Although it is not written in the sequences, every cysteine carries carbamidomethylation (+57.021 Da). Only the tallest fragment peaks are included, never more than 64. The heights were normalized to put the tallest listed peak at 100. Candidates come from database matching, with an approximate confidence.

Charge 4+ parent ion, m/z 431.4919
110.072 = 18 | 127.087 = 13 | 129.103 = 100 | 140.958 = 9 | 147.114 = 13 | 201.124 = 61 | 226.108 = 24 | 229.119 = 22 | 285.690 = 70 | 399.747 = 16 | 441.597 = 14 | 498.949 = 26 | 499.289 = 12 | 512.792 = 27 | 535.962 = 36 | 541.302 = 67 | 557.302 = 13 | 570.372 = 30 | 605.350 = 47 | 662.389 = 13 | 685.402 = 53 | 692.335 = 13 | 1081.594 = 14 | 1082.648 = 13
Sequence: VEGDLKGPEIDIRGPK (very strong, 99%)
PTMs: none
Chemical formula: C75H127N21O25
Precursor mass error: +4.2 ppm
Intensity explained: 77%
Cleavages seen: 9 of 15
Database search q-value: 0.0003
Protein match: Neuroblast differentiation-associated protein AHNAK (AHNAK, A0ABM5F573)
Taxon: Pogona vitticeps
Order taken from the database: V1-E2, G3-D4, P8-E9, I12-P15
Fragment matches:
129.103 y1-H2O
147.114 y1
201.124 a2
229.119 b2
285.690 y5++
399.747 y7++
441.597 y12+++
498.949 y14+++
512.792 y9++
541.302 y10++
570.372 y5
605.350 y11++
685.402 y6
1081.594 y10

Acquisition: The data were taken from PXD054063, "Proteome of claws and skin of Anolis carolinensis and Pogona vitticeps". The study's record names Anolis carolinensis and Pogona vitticeps. The study tests whether genes linked to claws (hair keratin homologs and epidermal differentiation complex genes EDYM1 and EDCCs) are expressed as proteins in lizard claws. Claws or claw-bearing toes and skin of the green anole and bearded dragon were compared by shotgun proteomics. Experimental condition: material: back skin. Digestion of the proteins employed trypsin. Instrument: Orbitrap Exploris 480, HCD.